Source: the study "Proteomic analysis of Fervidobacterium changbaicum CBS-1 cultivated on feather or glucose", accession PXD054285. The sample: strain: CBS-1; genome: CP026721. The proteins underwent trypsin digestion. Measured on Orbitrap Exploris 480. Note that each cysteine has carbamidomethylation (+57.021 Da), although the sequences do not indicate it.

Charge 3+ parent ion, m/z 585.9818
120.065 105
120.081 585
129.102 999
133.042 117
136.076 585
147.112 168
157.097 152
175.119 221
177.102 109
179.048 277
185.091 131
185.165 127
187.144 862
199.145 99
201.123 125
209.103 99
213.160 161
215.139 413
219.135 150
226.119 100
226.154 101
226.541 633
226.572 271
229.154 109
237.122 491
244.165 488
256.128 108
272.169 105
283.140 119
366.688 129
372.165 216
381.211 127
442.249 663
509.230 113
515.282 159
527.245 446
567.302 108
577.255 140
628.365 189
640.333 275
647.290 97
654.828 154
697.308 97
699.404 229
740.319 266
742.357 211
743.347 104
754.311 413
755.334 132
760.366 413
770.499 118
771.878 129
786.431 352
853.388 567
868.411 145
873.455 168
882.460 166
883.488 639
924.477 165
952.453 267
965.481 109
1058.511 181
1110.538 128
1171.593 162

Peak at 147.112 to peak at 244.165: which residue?
gap=97.053; residue=proline (P); residue mass=97.053

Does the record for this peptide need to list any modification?
Nope.

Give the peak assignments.
y(1) 147.112, y(2) 244.165, y(6) 628.365, y(7) 699.404, y(8) 786.431, y(9) 883.488, y(9)(2+) 442.249, b(6) 647.290, b(7) 760.366, b(8) 873.455, y(1)-H2O 129.102, y(2)-H2O 226.154, b(7)-H2O 742.357, b(7)-NH3 743.347, internal-PSA 256.128, internal-PSAAAE 527.245

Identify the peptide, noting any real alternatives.
MNKDGTLIPSAAAEIPK (99%)

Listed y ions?
y1, y2, y6, y7, y8 and y9.

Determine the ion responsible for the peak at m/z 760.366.
m/z 760.366, ion b(7), the first 7 residues (MNKDGTL), charge 1+.

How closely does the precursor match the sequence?
We calculate m/z 585.9818, so the error is -0.1 ppm.

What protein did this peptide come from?
ABC transporter substrate-binding protein (CBS1_04840, A0ABX5QRL8), residues 60 to 76.